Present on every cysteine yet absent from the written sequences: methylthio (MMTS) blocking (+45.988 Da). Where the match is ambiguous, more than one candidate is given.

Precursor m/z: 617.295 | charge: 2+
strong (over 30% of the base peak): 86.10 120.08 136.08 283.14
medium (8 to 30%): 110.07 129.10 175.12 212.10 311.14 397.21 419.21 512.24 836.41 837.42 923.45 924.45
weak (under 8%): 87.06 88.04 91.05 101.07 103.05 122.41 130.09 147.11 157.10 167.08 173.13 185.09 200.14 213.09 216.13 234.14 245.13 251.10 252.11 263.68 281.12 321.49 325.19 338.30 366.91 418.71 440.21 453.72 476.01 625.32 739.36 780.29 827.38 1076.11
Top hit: FYSPNIDYSK, probability 99%
PTMs: none; Calculated monoisotopic mass: 1232.5714 Da; Explained intensity: 82%; Bond coverage: 8 of 9; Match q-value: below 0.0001; Observed mass: 1232.575 Da; Residues the ladder does not order: F1-Y2
Peak identities: immonium F = 120.08 | immonium Y = 136.08 | a2 = 283.14 | immonium L/I = 86.10 | y8 isotope = 924.45 | b2 = 311.14 | y8 = 923.45 | y1-H2O = 129.10 | y7 = 836.41 | y3 = 397.21 | y4 = 512.24 | int PN = 212.10 | y1 = 147.11 | immonium N = 87.06 | y6 = 739.36 | y1-NH3 = 130.09 | int PNID = 440.21 | int YS = 251.10 | int PNI = 325.19 | y2 = 234.14 | y7^2+ = 418.71 | y5 = 625.32 | int SP = 185.09 | y8-NH3^2+ = 453.72 | y2-H2O = 216.13 | int SP-CO = 157.10 | int SP-H2O = 167.08 | immonium D = 88.04

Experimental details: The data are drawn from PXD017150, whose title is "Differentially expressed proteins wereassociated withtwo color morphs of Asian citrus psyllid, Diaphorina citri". Material from Diaphorina citri was analysed. The study compares protein profiles of blue and non-blue (gray and yellow) color morphs of the Asian citrus psyllid, which differ in flight capacity and in how efficiently they transmit the Huanglongbing-associated bacterium. It also asks how infection with that bacterium changes the abundance of immunity-related proteins in each morph. Protease for the digest: trypsin. Analysis was carried out on Q Exactive.